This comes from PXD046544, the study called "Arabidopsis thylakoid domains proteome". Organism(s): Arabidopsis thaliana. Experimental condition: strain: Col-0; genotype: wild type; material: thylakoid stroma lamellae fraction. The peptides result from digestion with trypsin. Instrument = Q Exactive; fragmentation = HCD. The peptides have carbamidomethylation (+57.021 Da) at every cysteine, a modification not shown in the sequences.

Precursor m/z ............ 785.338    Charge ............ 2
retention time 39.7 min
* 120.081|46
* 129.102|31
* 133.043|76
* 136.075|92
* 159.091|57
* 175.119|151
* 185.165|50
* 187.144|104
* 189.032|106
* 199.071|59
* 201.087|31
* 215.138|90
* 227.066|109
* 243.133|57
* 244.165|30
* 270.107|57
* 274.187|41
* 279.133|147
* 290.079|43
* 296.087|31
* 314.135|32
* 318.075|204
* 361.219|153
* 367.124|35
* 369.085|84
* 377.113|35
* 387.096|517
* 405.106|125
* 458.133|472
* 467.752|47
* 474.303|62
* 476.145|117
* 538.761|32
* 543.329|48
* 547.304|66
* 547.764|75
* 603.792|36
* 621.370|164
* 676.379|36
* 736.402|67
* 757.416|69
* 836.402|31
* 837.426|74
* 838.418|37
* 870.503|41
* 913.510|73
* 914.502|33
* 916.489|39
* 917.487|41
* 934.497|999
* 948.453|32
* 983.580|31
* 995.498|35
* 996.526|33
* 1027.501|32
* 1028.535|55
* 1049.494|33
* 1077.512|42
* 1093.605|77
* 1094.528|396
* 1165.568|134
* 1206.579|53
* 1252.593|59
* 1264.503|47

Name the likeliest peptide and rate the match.
(fo)-CESACPTDFLSVR (high)

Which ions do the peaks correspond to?
F immonium 120.081
C(cam) immonium 133.043
y1 175.119
b1 189.032
y2 274.187
a2 290.079
int PTD 314.135
b2 318.075
y3 361.219
a3 377.113
b3-18 387.096
b3 405.106
b4-18 458.133
y8^2+ 467.752
y4 474.303
b4 476.145
y9-18^2+ 538.761
y9^2+ 547.764
y5 621.370
y6 736.402
y8-18 916.489
y8-18 13C 917.487
y8 934.497
y9 1094.528
y10 1165.568
y11 1252.593

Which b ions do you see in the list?
b1, b2, b3 and b4.

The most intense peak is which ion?
The peak at m/z 934.497 is the ion y8, which here means the last 8 residues (PTDFLSVR), charge 1+.

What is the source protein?
Photosystem I iron-sulfur center (psaC, P62090), residues 54 to 66.

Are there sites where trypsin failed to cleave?
None.